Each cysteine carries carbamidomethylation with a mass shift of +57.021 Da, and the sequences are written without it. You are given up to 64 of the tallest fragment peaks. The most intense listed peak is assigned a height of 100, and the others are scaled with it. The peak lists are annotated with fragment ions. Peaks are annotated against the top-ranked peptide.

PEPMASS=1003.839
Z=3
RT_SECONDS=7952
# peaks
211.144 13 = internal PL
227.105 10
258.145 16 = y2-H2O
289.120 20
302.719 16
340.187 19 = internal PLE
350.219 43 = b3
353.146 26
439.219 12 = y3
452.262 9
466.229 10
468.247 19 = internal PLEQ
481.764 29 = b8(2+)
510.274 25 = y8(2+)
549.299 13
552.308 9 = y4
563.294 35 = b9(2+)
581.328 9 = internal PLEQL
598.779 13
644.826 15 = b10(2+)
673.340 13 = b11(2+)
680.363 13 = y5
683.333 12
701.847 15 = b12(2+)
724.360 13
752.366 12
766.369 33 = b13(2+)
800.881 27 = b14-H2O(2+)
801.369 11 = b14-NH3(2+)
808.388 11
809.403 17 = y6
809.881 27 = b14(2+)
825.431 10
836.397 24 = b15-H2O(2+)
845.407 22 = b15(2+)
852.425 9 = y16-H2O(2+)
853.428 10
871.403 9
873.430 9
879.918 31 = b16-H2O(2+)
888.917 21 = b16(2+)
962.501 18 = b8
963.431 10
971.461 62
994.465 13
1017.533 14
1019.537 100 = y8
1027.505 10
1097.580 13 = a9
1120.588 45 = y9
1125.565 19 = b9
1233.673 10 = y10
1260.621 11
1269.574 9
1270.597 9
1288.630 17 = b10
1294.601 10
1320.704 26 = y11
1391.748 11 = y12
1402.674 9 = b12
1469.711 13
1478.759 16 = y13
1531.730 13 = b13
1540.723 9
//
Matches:
1) VLHIDRNNYYGGESASLTPLEQLYEK: 99%
Mods: none
Elemental formula: C134H205N35O44
Matched intensity: 68%
Bonds covered: 16 of 25
Source protein: Rab GDP dissociation inhibitor (gdi-1, Q2V4S2)
Species: Caenorhabditis elegans
Order not shown by the fragments: V1-H3, I4-N8, P19-L20, Y24-K26

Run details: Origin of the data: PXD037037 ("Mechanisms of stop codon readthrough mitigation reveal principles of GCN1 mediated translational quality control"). The study's record names Caenorhabditis elegans and Homo sapiens. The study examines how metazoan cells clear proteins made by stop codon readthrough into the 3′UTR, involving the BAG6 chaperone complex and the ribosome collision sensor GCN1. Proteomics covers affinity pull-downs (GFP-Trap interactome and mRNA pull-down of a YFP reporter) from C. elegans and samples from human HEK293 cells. The digesting enzyme was trypsin. Instrument and fragmentation method: Q Exactive HF, HCD.